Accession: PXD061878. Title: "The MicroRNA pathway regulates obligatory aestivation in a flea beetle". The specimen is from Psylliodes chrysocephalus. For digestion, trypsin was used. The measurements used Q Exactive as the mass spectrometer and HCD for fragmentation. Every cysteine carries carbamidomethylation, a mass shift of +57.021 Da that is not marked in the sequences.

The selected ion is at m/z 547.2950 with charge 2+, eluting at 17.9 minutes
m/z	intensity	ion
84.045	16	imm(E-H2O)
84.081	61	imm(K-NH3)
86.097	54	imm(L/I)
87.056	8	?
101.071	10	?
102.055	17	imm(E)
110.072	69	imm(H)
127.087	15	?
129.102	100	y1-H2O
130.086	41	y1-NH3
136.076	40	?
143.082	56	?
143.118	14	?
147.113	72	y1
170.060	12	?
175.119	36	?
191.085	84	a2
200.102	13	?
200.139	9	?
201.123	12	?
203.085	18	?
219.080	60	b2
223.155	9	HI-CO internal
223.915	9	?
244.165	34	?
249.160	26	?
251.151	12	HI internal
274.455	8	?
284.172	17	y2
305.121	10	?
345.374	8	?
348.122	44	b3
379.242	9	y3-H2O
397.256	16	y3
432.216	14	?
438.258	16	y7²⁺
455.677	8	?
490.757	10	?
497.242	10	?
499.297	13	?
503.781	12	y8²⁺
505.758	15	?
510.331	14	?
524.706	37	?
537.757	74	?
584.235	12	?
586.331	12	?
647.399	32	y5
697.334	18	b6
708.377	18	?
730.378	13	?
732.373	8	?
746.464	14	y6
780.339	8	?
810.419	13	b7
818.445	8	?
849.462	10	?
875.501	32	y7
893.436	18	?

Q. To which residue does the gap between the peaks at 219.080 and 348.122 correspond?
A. It works out to 129.042, which fits glutamate (E) (residue mass 129.043).

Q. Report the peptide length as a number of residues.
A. 9 residues in total.

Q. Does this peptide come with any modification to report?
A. No, nothing to report.

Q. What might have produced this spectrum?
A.
1. SMEVHIIHK	99%